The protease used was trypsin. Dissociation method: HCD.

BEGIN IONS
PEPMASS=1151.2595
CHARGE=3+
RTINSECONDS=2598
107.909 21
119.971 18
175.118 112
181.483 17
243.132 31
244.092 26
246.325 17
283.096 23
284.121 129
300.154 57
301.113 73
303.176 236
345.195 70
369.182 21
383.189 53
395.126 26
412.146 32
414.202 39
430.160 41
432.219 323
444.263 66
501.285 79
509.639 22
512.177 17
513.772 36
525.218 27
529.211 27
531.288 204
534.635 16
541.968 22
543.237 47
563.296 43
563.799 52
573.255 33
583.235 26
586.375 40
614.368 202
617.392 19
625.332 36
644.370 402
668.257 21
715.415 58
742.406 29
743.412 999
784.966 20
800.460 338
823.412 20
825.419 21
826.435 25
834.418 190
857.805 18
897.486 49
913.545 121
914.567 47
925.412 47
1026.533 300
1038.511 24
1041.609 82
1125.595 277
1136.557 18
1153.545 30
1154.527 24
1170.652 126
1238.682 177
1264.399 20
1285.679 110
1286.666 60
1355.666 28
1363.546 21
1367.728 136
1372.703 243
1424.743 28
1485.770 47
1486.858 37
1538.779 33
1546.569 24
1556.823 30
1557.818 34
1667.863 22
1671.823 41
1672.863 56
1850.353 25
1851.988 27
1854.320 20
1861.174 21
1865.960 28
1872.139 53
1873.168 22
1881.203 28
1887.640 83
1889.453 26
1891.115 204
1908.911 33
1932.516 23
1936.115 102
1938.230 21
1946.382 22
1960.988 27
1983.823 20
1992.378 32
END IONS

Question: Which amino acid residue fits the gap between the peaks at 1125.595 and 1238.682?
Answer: The separation is 113.087, consistent with leucine or isoleucine (L/I) at residue mass 113.084.

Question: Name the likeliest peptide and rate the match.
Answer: {"(tmt)-DVGLEPGEVLEGNEIDALSDEQLGVLVEQR": "90%"}

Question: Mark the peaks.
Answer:
743.412	b(5)
644.370	y(5)
800.460	y(7)
432.219	y(3)
1026.533	b(8)
1125.595	b(9)
1372.703	y(12)
303.176	y(2)
531.288	y(4)
614.368	b(4)
1238.682	b(10)
1367.728	b(11)
284.121	int. EPG
1170.652	y(10)
913.545	y(8)
175.118	y(1)
1285.679	y(11)
1041.609	y(9)
501.285	b(3)
301.113	int. EGN
345.195	b(1)
444.263	b(2)
715.415	a(5)
300.154	int. GLE
383.189	int. PGEV
897.486	b(7)
1485.770	y(13)
586.375	a(4)
414.202	y(3)-H2O
1557.818	y(14) isotope
1538.779	b(13)
243.132	int. LE
1556.823	y(14)
1355.666	y(12)-NH3
1424.743	b(12)
244.092	int. NE

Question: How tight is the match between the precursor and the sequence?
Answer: Theory gives m/z 1151.2596; the error is then -0.1 ppm.